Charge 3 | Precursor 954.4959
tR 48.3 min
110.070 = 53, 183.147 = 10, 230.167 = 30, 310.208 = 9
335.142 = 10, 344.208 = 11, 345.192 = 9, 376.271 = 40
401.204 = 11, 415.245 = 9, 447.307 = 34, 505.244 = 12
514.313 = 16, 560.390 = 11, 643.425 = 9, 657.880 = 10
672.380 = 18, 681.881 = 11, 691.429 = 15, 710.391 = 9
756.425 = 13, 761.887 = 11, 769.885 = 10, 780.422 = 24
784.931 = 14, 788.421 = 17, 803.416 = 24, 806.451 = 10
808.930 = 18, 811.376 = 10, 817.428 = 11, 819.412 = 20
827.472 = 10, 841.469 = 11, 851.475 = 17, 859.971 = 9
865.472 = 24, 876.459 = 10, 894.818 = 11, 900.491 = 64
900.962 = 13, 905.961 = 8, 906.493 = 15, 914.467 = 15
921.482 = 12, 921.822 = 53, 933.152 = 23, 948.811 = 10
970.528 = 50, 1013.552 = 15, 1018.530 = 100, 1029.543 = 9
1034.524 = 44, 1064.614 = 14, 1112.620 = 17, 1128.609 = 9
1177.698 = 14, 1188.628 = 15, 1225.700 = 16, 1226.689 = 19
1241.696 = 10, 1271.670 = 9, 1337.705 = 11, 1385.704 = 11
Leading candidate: (tmt)-NAVGTM(ox)PLVLHGGT(ph)GIPDDMIAK(tmt)
ID confidence: 0.60
Not ruled out: (tmt)-NAVGTMPLVLHGGT(ph)GIP(ox)DDMIAK(tmt) - 0.30
Too few site-determining ions to place the modification firmly.
Organism: Clostridium acetobutylicum
Assigned peaks (best match): 110.070 -> H immonium, 230.167 -> cleaved tag, 310.208 -> PLV internal, 344.208 -> b1+, 376.271 -> y1+, 415.245 -> b2+, 447.307 -> y2+, 514.313 -> b3+, 560.390 -> y3+, 672.380 -> b5+, 691.429 -> y4+, 761.887 -> y13-H3PO4++, 788.421 -> b14-H3PO4++, 806.451 -> y5+, 819.412 -> b6+, 921.482 -> y6+, 921.822 -> precursor-H3PO4+++, 933.152 -> precursor-CH4SO+++, 948.811 -> precursor-NH3+++, 1018.530 -> y7+, 1029.543 -> b8+, 1064.614 -> b9-CH4SO+, 1128.609 -> b9+, 1177.698 -> b10-CH4SO+, 1188.628 -> y9+, 1241.696 -> b10+, 1271.670 -> y10-H3PO4+, 1385.704 -> y12-H3PO4+

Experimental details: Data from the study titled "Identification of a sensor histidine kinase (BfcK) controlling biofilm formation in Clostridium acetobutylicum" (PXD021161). The biological source of the sample is Clostridium acetobutylicum. Conditions of this sample: medium: P2 fermentation medium. enzyme=trypsin. The instrument was Q Exactive, and the fragmentation method was HCD.